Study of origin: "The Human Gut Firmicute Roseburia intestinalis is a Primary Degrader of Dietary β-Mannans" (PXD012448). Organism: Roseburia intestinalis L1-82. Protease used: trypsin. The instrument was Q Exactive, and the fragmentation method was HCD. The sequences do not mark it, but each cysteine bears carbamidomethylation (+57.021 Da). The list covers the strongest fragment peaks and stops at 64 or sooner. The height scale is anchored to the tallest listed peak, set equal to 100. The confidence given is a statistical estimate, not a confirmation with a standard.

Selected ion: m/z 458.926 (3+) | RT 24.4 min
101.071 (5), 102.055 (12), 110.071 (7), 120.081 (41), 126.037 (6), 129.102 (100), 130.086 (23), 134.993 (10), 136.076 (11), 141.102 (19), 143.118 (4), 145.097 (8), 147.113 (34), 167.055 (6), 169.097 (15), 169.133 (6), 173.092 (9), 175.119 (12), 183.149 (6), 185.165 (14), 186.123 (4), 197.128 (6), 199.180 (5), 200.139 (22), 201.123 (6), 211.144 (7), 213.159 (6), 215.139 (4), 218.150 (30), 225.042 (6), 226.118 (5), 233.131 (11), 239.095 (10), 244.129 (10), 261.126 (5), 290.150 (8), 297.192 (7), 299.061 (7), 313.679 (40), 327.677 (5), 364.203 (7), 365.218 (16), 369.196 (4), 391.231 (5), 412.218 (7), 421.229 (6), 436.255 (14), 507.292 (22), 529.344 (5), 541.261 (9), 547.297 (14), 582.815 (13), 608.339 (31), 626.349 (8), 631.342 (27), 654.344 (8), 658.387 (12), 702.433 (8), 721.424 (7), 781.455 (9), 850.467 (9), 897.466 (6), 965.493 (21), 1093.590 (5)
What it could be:
1) IPAKDEITAAFAK 0.99
PTMs: none | Chemical formula: C63H103N15O19 | Monoisotopic mass: 1373.7555 Da | Explained intensity: 71% | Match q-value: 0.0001 | Protein's organism: Roseburia intestinalis | Residues the ladder does not order: none
Marked peaks: {"imm E": 102.055, "imm F": 120.081, "y1-H2O": 129.102, "y1-NH3": 130.086, "int. PA-CO": 141.102, "int. TA-CO": 145.097, "y1": 147.113, "int. PA": 169.097, "int. TA": 173.092, "a2": 183.149, "b4-NH3^2": 197.128, "y2-H2O": 200.139, "y2-NH3": 201.123, "b2": 211.144, "int. IT": 215.139, "y2": 218.150, "int. KD": 244.129, "int. AAF": 290.150, "int. PAK": 297.192, "b6^2": 327.677, "y3": 365.218, "int. PAKD": 412.218, "y12^3": 421.229, "y4": 436.255, "y5": 507.292, "int. PAKDE": 541.261, "y10^2": 547.297, "y11^2": 582.815, "y6": 608.339, "a6": 626.349, "y12^2": 631.342, "b6": 654.344, "y7": 721.424, "y8": 850.467, "y9": 965.493, "y10": 1093.590}